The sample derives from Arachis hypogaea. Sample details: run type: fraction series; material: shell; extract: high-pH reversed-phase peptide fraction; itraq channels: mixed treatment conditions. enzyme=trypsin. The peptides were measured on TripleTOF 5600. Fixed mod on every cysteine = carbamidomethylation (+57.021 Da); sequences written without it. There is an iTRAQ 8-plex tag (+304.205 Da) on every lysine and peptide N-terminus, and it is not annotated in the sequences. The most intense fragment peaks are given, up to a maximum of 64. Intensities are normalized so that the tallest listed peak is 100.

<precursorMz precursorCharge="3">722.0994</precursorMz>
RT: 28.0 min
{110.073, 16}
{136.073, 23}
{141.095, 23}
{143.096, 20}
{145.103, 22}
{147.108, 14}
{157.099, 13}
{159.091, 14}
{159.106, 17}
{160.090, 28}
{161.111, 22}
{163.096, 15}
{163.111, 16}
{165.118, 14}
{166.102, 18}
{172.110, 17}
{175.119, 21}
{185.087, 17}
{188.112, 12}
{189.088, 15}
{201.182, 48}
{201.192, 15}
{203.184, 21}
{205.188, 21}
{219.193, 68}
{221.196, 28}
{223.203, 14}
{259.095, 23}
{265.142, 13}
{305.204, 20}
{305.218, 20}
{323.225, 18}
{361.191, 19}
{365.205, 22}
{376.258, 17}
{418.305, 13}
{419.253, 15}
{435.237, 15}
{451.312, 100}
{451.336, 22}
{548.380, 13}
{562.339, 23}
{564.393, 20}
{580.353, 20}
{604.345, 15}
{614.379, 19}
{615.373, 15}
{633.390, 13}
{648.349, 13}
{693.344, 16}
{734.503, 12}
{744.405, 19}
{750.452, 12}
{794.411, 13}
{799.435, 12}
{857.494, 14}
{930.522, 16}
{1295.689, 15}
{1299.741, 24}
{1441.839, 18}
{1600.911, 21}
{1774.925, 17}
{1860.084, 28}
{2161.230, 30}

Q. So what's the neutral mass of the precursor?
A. First m/z − 1.00728, then × 3: 2163.276 Da.

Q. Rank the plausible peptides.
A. NKFETAMGILK
Reliability: 0.99

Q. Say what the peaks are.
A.
ion	m/z
y1	451.312
b6	1299.741
b9	1600.911
y2	564.393
b8^2+	744.405
b1	419.253
b10^2+	857.494
y4	734.503

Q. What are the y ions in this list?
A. y1, y2 and y4.

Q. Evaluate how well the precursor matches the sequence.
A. We calculate m/z 722.1024, so the error is -4.2 ppm.

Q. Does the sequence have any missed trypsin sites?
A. Missed cleavages: 1; C-terminal to K2.

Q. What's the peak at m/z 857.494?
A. m/z 857.494 is due to b10^2+, that is, the first 10 residues (NKFETAMGIL), charge 2+.